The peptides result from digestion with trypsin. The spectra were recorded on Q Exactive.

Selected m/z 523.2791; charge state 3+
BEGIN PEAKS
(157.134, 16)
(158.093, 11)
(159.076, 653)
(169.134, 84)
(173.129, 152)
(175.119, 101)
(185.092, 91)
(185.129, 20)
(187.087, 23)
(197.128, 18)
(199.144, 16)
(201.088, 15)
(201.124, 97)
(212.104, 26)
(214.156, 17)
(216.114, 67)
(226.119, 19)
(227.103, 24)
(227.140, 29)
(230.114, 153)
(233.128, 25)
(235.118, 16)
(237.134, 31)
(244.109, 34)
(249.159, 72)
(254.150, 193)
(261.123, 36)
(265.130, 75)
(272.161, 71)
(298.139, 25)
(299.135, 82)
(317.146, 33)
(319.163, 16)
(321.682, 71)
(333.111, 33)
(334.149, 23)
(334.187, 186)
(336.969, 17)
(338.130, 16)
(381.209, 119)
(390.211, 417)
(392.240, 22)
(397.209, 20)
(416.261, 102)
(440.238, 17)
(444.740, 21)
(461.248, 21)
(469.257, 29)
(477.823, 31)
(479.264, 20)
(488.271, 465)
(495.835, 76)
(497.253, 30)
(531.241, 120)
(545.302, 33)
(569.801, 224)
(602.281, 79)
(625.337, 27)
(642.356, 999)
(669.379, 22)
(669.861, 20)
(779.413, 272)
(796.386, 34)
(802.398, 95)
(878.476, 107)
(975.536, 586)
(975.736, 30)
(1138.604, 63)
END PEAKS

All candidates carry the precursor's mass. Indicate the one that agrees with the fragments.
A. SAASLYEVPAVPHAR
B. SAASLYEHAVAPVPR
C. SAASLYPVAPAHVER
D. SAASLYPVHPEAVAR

Result: D, SAASLYPVHPEAVAR.

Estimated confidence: 99%
Fragment matches:
| m/z | ion |
|---|---|
| 175.119 | y1 |
| 416.261 | y4 |
| 545.302 | y5 |
| 642.356 | y6 |
| 321.682 | y6^2 |
| 779.413 | y7 |
| 390.211 | y7^2 |
| 878.476 | y8 |
| 975.536 | y9 |
| 488.271 | y9^2 |
| 1138.604 | y10 |
| 569.801 | y10^2 |
| 669.861 | y12^2 |
| 159.076 | b2 |
| 230.114 | b3 |
| 317.146 | b4 |
| 158.093 | y1-NH3 |
| 381.209 | y7-H2O^2 |
| 479.264 | y9-H2O^2 |
| 212.104 | b3-H2O |
| 299.135 | b4-H2O |
| 169.134 | internal-PV-CO |
| 173.129 | internal-SL-CO |
| 197.128 | internal-PV |
| 201.088 | internal-EA |
| 201.124 | internal-SL |
| 227.103 | internal-PE |
| 233.128 | internal-YP-CO |
| 235.118 | internal-HP |
| 237.134 | internal-VH |
| 254.150 | internal-ASL-H2O |
| 261.123 | internal-YP |
| 272.161 | internal-ASL |
| 298.139 | internal-PEA |
| 334.187 | internal-PVH |
| 397.209 | internal-PEAV |
| 497.253 | internal-YPVH |